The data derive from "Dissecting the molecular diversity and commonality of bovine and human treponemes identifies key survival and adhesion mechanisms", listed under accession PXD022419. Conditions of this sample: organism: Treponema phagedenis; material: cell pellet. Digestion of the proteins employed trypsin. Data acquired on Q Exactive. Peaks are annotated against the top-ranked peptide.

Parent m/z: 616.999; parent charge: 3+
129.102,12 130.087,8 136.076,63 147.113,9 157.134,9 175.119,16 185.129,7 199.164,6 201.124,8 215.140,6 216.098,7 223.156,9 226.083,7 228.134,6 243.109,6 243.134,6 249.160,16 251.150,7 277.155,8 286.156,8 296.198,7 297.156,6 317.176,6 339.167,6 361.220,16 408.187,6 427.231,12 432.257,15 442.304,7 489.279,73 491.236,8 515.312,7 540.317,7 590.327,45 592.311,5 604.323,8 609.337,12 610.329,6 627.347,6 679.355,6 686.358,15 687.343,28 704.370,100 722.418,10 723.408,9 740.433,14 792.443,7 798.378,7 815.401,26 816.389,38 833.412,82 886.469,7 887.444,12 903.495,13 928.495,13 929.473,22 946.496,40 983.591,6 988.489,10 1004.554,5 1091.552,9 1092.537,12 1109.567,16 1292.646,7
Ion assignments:
175.119	y1 +R
361.220	y3 +SV
432.257	y4 +A
489.279	y5 +G
590.327	y6 +T
704.370	y7 +N
833.412	y8 +E
946.496	y9 +L
1109.567	y10 +Y
185.129	b2 +LA
427.231	b4 +QN
540.317	b5 +L
627.347	b6 +S
740.433	b7 +L
903.495	b8 +Y
686.358	y7-H2O
687.343	y7-NH3
815.401	y8-H2O
816.389	y8-NH3
928.495	y9-H2O
929.473	y9-NH3
1091.552	y10-H2O
1092.537	y10-NH3
1292.646	y12-NH3
609.337	b6-H2O
722.418	b7-H2O
723.408	b7-NH3
886.469	b8-NH3
157.134	a2
201.124	LS internal
215.140	LE-CO internal
216.098	NT internal
228.134	NL internal
243.109	QN internal
243.134	LE internal
249.160	LY-CO internal
277.155	LY internal
136.076	Y immonium
Best match: LAQNLSLYLENTGASVR - 99%
Calculated mass: 1847.9741 Da; Share of listed intensity explained: 81%; Cleavages seen: 13 of 16